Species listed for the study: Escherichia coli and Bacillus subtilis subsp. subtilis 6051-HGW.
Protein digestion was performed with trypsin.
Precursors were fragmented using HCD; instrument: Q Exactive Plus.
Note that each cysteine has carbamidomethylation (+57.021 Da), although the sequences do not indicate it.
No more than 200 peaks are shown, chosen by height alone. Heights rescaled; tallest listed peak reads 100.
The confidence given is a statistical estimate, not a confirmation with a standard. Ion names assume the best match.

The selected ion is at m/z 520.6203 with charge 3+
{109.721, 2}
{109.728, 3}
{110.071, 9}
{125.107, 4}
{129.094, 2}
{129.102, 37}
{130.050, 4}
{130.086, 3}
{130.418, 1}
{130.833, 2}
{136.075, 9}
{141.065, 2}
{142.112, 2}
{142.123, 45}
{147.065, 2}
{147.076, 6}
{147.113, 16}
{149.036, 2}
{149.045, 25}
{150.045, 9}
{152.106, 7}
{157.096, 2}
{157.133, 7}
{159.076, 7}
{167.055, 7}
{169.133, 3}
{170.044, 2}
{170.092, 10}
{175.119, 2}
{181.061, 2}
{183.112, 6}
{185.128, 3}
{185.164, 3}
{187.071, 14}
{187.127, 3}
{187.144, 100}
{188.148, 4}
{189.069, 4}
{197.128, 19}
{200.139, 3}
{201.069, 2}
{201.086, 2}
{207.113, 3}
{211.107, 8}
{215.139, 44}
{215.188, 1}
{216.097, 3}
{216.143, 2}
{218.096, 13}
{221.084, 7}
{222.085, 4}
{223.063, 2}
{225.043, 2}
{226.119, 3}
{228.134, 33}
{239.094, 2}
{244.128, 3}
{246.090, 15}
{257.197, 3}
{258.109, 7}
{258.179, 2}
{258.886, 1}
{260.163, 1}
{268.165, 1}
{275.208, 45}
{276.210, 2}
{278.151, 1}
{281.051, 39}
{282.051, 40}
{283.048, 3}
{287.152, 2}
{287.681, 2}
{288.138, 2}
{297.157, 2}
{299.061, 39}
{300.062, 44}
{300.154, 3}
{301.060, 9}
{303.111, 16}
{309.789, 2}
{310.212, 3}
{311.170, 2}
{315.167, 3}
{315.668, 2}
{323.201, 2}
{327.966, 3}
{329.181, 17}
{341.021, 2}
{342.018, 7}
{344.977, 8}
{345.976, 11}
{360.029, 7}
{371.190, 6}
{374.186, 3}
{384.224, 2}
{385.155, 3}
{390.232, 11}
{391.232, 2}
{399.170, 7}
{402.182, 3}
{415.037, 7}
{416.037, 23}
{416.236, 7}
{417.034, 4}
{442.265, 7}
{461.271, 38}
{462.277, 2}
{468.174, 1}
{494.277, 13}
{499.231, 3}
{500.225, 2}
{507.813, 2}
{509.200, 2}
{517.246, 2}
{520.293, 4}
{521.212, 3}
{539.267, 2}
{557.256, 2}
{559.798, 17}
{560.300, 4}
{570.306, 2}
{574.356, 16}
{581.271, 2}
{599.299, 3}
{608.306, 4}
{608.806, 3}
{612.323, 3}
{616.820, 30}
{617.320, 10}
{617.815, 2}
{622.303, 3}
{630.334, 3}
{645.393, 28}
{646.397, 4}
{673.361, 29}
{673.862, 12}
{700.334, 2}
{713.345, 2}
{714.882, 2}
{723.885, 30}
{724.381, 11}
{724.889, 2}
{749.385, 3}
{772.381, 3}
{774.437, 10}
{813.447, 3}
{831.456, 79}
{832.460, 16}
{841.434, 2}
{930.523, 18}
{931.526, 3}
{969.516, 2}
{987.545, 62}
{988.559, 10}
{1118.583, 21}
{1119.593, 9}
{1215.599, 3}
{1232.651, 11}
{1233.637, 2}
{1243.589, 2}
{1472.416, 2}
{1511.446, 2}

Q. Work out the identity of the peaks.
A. y1 +K = 147.113, y2 +K = 275.208, y3 +D = 390.232, y4 +A = 461.271, y5 +I = 574.356, y5++ = 287.681, y6 +A = 645.393, y6++ = 323.201, y7 +E = 774.437, y8 +G = 831.456, y8++ = 416.236, y9 +V = 930.523, y10 +G = 987.545, y10++ = 494.277, y11 +M = 1118.583, y11++ = 559.798, y12++ +N = 616.820, y13++ +L = 673.361, y14++ +T = 723.885, b2 +IT = 215.139, b4 +LN = 442.265, b6 +MG = 630.334, y1-H2O = 129.102, y1-NH3 = 130.086, y2-H2O = 257.197, y2-NH3 = 258.179, y8-H2O = 813.447, y12-NH3 = 1215.599, y12-NH3++ = 608.306, y14-H2O++ = 714.882, b2-H2O = 197.128, b3-H2O = 310.212, b6-H2O = 612.323, a2 = 187.144, GV internal = 157.096, AI-CO internal = 157.133, GE-CO internal = 159.076, AI internal = 185.128, GE internal = 187.071, MG internal = 189.069, LN-CO internal = 200.139, EA internal = 201.086, NM-CO internal = 218.096, LN internal = 228.134, DK internal = 244.128, NM internal = 246.090, GEA internal = 258.109, MGV internal = 288.138, IAD internal = 300.154, NMG internal = 303.111, TLN-H2O internal = 311.170, ADK internal = 315.167, TLN internal = 329.181, GEAI internal = 371.190, NMGV internal = 402.182, a2 isotope = 188.148, b2 isotope = 216.143, y2 isotope = 276.210, y3 isotope = 391.232, y4 isotope = 462.277, y11++ isotope = 560.300, y12-NH3++ isotope = 608.806, y12++ isotope = 617.320, y6 isotope = 646.397, y13++ isotope = 673.862, y14++ isotope = 724.381, y14++ 2nd isotope = 724.889, y8 isotope = 832.460, y9 isotope = 931.526, y11 isotope = 1119.593

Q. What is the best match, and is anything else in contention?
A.
#1 ITLNMGVGEAIADKK (0.99)

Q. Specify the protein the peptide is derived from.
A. Large ribosomal subunit protein uL5 (rplE, P62401, Escherichia coli), residues 34 to 48.

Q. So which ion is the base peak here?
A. It is a2 at m/z 187.144: the first 2 residues (IT), charge 1+, minus CO.

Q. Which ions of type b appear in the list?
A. b2, b4 and b6.

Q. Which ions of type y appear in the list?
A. y1, y2, y3, y4, y5, y6, y7, y8, y9, y10, y11, y12, y13 and y14.